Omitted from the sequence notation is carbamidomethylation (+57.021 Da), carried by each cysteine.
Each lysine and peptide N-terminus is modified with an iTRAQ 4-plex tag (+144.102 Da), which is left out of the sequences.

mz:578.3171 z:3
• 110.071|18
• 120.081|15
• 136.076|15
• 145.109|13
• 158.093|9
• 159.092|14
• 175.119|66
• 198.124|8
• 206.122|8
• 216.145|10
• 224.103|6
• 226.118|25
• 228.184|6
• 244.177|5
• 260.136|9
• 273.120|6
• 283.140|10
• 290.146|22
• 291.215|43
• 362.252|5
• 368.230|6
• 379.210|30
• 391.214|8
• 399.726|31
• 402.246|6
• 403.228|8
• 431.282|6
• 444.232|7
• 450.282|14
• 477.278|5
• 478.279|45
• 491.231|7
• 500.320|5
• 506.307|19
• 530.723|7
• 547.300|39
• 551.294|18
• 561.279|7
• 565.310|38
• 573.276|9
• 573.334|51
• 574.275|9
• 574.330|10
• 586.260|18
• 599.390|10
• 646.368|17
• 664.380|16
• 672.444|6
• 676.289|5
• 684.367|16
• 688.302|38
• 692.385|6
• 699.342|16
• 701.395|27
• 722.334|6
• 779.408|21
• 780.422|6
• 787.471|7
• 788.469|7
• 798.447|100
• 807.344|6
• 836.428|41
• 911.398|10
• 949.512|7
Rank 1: AYVSVDGVPQGILDR
Probability correct: 0.99
Lower-ranked matches: none in contention
PTMs: only the fixed ones | Calculated monoisotopic mass: 1731.9277 Da | Backbone bonds with an ion: 13 of 14 | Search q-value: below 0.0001 | Neutral mass: 1731.929 Da | Order taken from the database: G11-I12
Fragment matches:
• 110.071|18 [none]
• 120.081|15 [none]
• 136.076|15 [immonium Y]
• 145.109|13 [tag ion]
• 158.093|9 [y1-NH3+]
• 159.092|14 [none]
• 175.119|66 [y1+]
• 198.124|8 [internal-PQ-CO]
• 206.122|8 [none]
• 216.145|10 [b1+]
• 224.103|6 [none]
• 226.118|25 [internal-PQ]
• 228.184|6 [none]
• 244.177|5 [none]
• 260.136|9 [none]
• 273.120|6 [y2-NH3+]
• 283.140|10 [internal-PQG]
• 290.146|22 [y2+]
• 291.215|43 [none]
• 362.252|5 [none]
• 368.230|6 [none]
• 379.210|30 [b2+]
• 391.214|8 [y7-NH3++]
• 399.726|31 [y7++]
• 402.246|6 [none]
• 403.228|8 [y3+]
• 431.282|6 [none]
• 444.232|7 [none]
• 450.282|14 [a3+]
• 477.278|5 [none]
• 478.279|45 [b3+]
• 491.231|7 [none]
• 500.320|5 [none]
• 506.307|19 [none]
• 530.723|7 [none]
• 547.300|39 [b4-H2O+]
• 551.294|18 [none]
• 561.279|7 [none]
• 565.310|38 [b4+]
• 573.276|9 [none]
• 573.334|51 [y5+]
• 574.275|9 [none]
• 574.330|10 [none]
• 586.260|18 [none]
• 599.390|10 [none]
• 646.368|17 [b5-H2O+]
• 664.380|16 [b5+]
• 672.444|6 [none]
• 676.289|5 [none]
• 684.367|16 [y6-NH3+]
• 688.302|38 [none]
• 692.385|6 [none]
• 699.342|16 [none]
• 701.395|27 [y6+]
• 722.334|6 [none]
• 779.408|21 [b6+]
• 780.422|6 [none]
• 787.471|7 [none]
• 788.469|7 [none]
• 798.447|100 [y7+]
• 807.344|6 [none]
• 836.428|41 [b7+]
• 911.398|10 [none]
• 949.512|7 [none]

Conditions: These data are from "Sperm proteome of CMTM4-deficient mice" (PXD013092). Organism(s): Mus musculus. Recorded for this sample: material: sperm; itraq mix: Cmtm4 knockout and wild type. The proteins had been digested by trypsin. The instrument used was Q Exactive.